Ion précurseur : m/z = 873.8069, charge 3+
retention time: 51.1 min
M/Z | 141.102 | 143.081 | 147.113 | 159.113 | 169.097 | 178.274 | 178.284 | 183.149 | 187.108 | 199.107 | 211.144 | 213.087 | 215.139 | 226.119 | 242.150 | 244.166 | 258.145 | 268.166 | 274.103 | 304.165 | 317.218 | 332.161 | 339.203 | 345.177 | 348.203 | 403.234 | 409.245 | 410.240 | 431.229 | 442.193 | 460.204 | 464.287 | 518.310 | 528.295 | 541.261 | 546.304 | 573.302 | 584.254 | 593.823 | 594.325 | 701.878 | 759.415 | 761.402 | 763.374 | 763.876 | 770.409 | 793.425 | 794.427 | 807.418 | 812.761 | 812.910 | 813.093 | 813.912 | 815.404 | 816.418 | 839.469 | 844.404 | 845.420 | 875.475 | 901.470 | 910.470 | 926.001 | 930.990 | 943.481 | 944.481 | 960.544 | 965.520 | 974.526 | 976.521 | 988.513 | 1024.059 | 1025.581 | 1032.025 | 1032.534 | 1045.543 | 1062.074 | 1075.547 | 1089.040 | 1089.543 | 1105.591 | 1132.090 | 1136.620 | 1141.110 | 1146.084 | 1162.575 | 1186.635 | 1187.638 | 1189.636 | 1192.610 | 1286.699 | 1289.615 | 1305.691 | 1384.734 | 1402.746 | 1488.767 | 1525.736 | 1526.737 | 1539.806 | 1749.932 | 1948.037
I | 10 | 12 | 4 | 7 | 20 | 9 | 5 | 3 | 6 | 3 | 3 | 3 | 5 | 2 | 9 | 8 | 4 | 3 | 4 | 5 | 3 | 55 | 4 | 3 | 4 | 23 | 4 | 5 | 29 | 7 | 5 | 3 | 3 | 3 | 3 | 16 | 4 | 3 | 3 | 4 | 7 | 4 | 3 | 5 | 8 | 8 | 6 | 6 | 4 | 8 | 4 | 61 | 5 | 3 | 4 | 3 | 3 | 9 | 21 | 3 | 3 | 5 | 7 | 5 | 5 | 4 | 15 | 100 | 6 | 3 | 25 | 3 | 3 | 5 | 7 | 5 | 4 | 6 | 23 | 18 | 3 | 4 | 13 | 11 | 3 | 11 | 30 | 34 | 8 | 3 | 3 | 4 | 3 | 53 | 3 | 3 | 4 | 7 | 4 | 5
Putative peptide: [+43.0058]-VVPAYVPTPIHPIFGGATHSAFGLK (80%)
What each peak is: 974.526 = y19^2 | 332.161 = internal-PAY | 1402.746 = y14 | 1189.636 = y23^2 | 431.229 = internal-VPAY | 1024.059 = y20^2 | 875.475 = y17^2 | 169.097 = internal-PA | 1105.591 = y21^2 | 546.304 = internal-PTPIH | 965.520 = y19-18^2 | 1141.110 = y22^2 | 143.081 = b1 | 141.102 = internal-PA-28 | 242.150 = b2 | 1192.610 = y12 | 770.409 = y15^2 | 1539.806 = y15 | 701.878 = y14^2 | 1045.543 = y11 | 159.113 = y3^2 | 793.425 = y23^3 | 926.001 = y18^2 | 410.240 = b4 | 1948.037 = y19 | 147.113 = y1 | 348.203 = internal-PIH | 409.245 = internal-PTPI | 1749.932 = y17 | 1305.691 = y13 | 573.302 = b5 | 339.203 = b3 | 759.415 = y7 | 761.402 = y15-18^2 | 268.166 = y5^2 | 199.107 = internal-PT | 317.218 = y3 | 988.513 = y10 | 1384.734 = y14-18 | 464.287 = y4 | 183.149 = internal-PI-28 | 211.144 = internal-PI

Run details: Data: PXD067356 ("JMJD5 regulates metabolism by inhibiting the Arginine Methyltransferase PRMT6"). The study covers Homo sapiens and Mus musculus. The digesting enzyme was trypsin. Which instrument and fragmentation? Orbitrap Fusion Lumos and HCD.